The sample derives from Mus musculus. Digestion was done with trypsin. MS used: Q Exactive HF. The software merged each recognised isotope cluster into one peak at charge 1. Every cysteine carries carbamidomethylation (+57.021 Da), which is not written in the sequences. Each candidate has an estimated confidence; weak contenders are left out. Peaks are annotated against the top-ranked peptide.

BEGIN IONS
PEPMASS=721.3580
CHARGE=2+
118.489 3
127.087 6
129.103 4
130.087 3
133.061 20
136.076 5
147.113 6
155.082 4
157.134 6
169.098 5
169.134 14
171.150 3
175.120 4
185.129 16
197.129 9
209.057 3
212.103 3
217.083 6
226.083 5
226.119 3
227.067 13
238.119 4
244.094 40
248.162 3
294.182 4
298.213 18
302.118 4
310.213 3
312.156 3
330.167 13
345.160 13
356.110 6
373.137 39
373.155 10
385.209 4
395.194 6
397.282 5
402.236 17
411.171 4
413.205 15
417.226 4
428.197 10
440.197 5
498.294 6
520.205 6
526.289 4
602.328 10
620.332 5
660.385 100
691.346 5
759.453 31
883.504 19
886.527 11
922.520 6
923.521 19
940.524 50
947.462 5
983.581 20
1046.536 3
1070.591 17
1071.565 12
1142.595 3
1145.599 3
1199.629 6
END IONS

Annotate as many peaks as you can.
{"147.113": "y1", "660.385": "y5", "759.453": "y6", "922.520": "y7", "244.094": "b2", "373.137": "b3", "520.205": "b4", "129.103": "y1-H2O", "130.087": "y1-NH3", "226.083": "b2-H2O", "227.067": "b2-NH3", "356.110": "b3-NH3", "417.226": "int(PYR)", "136.076": "immonium Y"}

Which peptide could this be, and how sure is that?
DQEFYVPYRPK (almost certain)

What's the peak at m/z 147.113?
m/z 147.113 is due to y1, that is, the last residue (K), charge 1+.